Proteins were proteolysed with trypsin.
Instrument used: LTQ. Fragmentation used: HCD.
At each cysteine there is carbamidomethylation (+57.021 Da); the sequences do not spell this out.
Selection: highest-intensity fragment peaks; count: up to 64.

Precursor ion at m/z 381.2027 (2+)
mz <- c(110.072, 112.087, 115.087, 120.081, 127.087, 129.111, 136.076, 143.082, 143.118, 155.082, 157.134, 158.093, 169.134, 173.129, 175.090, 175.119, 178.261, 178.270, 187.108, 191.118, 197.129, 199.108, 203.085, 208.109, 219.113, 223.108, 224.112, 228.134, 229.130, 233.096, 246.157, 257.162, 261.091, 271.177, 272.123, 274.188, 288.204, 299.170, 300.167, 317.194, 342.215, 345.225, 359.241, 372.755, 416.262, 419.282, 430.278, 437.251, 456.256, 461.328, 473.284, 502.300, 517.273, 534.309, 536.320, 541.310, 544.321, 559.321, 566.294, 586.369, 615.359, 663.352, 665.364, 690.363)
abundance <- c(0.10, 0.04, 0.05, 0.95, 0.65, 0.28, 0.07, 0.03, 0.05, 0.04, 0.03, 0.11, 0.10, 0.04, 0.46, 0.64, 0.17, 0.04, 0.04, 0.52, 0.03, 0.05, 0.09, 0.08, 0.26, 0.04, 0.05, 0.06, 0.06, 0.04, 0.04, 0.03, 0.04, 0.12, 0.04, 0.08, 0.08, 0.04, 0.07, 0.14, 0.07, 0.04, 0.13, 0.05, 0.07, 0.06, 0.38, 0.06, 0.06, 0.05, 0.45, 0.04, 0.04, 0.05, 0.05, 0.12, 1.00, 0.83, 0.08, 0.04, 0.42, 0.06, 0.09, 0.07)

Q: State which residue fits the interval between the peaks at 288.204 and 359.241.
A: A gap of 71.037 fits alanine (A), residue mass 71.037.

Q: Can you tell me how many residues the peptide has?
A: 7 residues in total.

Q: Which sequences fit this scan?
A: AMEAALR
Probability: 99%

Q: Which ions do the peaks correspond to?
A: 175.119 y1, 288.204 y2, 359.241 y3, 430.278 y4, 559.321 y5, 690.363 y6, 203.085 b2, 158.093 y1-NH3, 271.177 y2-NH3, 342.215 y3-NH3, 541.310 y5-H2O, 175.090 a2, 272.123 internal EAA, 112.087 immonium R-NH3
Probable co-eluting peptide: FAAGVAAR (2+, m/z 381.72): 219.113 b2, 246.157 y2, 317.194 y3, 416.262 y4, 473.284 y5, 544.321 y6, 615.359 y7